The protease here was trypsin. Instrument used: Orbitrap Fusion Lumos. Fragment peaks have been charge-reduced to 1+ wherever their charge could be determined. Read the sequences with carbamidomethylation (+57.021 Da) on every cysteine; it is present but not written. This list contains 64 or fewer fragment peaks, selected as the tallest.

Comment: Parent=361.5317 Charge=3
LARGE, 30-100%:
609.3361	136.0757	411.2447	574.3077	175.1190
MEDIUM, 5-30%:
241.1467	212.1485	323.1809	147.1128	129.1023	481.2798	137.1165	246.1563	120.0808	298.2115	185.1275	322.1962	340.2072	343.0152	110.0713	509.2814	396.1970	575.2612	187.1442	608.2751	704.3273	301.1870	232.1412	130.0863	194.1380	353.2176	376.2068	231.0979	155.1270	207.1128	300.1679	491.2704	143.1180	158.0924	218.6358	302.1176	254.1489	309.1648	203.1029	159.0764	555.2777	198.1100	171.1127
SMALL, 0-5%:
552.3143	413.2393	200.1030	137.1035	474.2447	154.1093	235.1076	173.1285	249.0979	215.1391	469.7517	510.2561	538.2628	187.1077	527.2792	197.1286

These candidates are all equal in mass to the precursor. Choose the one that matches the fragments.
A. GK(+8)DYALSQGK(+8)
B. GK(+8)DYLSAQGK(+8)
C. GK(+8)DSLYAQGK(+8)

C, peptide GK(+8)DSLYAQGK(+8). The b and y ions that match come to 5 for A, 6 for B and 9 for C.

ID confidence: very strong
Marked peaks:
136.0757 immonium Y
137.1165 y1-H2O
155.1270 y1
194.1380 b2
212.1485 y2
309.1648 b3
322.1962 y3-H2O
323.1809 y3-NH3
340.2072 y3
396.1970 b4
411.2447 y4
491.2704 b5-H2O
509.2814 b5
574.3077 y5